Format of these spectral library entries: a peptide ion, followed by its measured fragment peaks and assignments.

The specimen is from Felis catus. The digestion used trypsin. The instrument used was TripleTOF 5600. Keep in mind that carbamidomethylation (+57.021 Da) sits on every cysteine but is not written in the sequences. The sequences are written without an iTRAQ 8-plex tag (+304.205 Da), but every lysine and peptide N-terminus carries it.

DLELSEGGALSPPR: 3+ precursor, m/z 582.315
```
• 102.054 — 8 [imm(E)]
• 136.075 — 14
• 141.093 — 7
• 145.104 — 10
• 157.098 — 8
• 158.092 — 10 [y1-NH3+]
• 162.094 — 5
• 173.126 — 6
• 175.118 — 26 [y1+]
• 189.088 — 8
• 195.101 — 6
• 199.106 — 7
• 201.182 — 14
• 202.167 — 7
• 203.184 — 5
• 217.086 — 6
• 219.197 — 9
• 255.143 — 15 [y2-NH3+]
• 269.124 — 6
• 272.175 — 9 [y2+]
• 305.211 — 7
• 309.198 — 6
• 322.234 — 8
• 352.198 — 24 [y3-NH3+]
• 352.215 — 7
• 369.228 — 20 [y3+]
• 419.232 — 8
• 419.258 — 16
• 420.237 — 100 [b1+]
• 451.323 — 5
• 456.260 — 34 [y4+]
• 456.274 — 5
• 476.277 — 6
• 489.266 — 7
• 492.306 — 6
• 519.300 — 7
• 520.292 — 10
• 533.298 — 8 [y11-H2O++]
• 533.329 — 18 [b2+]
• 533.346 — 8
• 569.339 — 20 [y5+]
• 569.362 — 11
• 578.242 — 9
• 634.377 — 13 [a3+]
• 636.353 — 7
• 662.342 — 22
• 662.370 — 63 [b3+]
• 707.289 — 10
• 720.368 — 5
• 734.347 — 6
• 746.382 — 5
• 746.405 — 6
• 747.464 — 7 [a4+]
• 754.406 — 17
• 754.429 — 27 [y8+]
• 754.454 — 8
• 775.448 — 8 [b4+]
• 775.470 — 11
• 836.317 — 6
• 844.481 — 9 [b5-H2O+]
• 970.489 — 10 [y10+]
• 999.404 — 8
• 1083.585 — 7 [y11+]
• 1105.589 — 6 [b8+]
```
Match probability: 99%

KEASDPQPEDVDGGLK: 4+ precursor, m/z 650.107
```
• 141.108 — 15
• 143.105 — 15
• 145.100 — 14
• 158.082 — 18
• 162.094 — 14
• 163.099 — 15
• 187.109 — 17
• 199.109 — 17
• 201.183 — 25
• 203.182 — 20
• 205.186 — 39
• 219.190 — 31
• 221.192 — 18
• 226.120 — 20
• 227.102 — 14
• 270.145 — 14
• 305.210 — 14 [cleaved tag]
• 323.219 — 17
• 338.138 — 12
• 342.121 — 36
• 342.137 — 36
• 413.198 — 11
• 441.180 — 13
• 451.307 — 65 [y1+]
• 468.254 — 14
• 469.304 — 9 [b3++]
• 561.321 — 14 [b5-H2O++]
• 564.403 — 17 [y2+]
• 570.355 — 14
• 678.438 — 35 [y4+]
• 682.864 — 22
• 718.387 — 8
• 737.503 — 14
• 737.508 — 18 [b1+]
• 793.463 — 30 [y5+]
• 804.330 — 10
• 816.427 — 8
• 835.429 — 28
• 835.465 — 11
• 856.431 — 8
• 865.570 — 17
• 866.518 — 9
• 889.401 — 8
• 892.540 — 8 [y6+]
• 920.468 — 15
• 979.519 — 9
• 992.504 — 8
• 993.531 — 11
• 1007.549 — 8 [y7+]
• 1060.566 — 12
• 1116.530 — 9
• 1118.587 — 8 [y8-H2O+]
• 1139.609 — 22
• 1139.629 — 100 [b5+]
• 1139.696 — 20
• 1140.649 — 8
• 1146.547 — 8
• 1236.682 — 18 [b6+]
• 1364.770 — 9 [b7+]
• 1364.776 — 39
• 1480.753 — 6
```
Match probability: 99%